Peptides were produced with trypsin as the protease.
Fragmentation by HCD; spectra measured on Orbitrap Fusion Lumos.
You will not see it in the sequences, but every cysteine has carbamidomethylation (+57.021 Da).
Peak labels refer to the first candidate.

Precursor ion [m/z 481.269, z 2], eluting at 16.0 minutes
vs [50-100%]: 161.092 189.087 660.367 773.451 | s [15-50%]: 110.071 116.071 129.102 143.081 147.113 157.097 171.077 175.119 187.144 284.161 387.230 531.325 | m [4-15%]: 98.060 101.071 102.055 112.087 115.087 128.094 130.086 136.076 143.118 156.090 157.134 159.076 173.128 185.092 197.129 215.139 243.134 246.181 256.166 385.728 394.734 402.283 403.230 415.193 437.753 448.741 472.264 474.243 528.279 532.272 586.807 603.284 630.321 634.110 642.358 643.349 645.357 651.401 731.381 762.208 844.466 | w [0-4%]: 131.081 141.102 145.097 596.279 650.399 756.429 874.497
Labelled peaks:
m/z 147.113: y1 +K
m/z 246.181: y2 +V
m/z 402.283: y3 +R
m/z 531.325: y4 +E
m/z 660.367: y5 +E
m/z 773.451: y6 +I
m/z 387.230: y6++
m/z 874.497: y7 +T
m/z 437.753: y7++
m/z 189.087: b2 +ST
m/z 129.102: y1-H2O
m/z 130.086: y1-NH3
m/z 642.358: y5-H2O
m/z 756.429: y6-NH3
m/z 171.077: b2-H2O
m/z 284.161: b3-H2O
m/z 161.092: a2
m/z 472.264: parent-H2O++
m/z 187.144: internal TI-CO
m/z 197.129: internal TI-H2O
m/z 215.139: internal TI
m/z 243.134: internal IE
m/z 415.193: internal EER
m/z 528.279: internal IEER
m/z 102.055: immonium E
m/z 112.087: immonium R-NH3
Sequence: STIEERVK (99%)
Modified residues: none | Monoisotopic mass: 960.5240 Da | Backbone bonds with an ion: 7 of 7 | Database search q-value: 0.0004
Likely co-fragmented peptide: SPSAQELKEQGNR (3+), giving y1 175.119, b2 185.092, y4 474.243, y5 603.284, y6 731.381, y7 844.466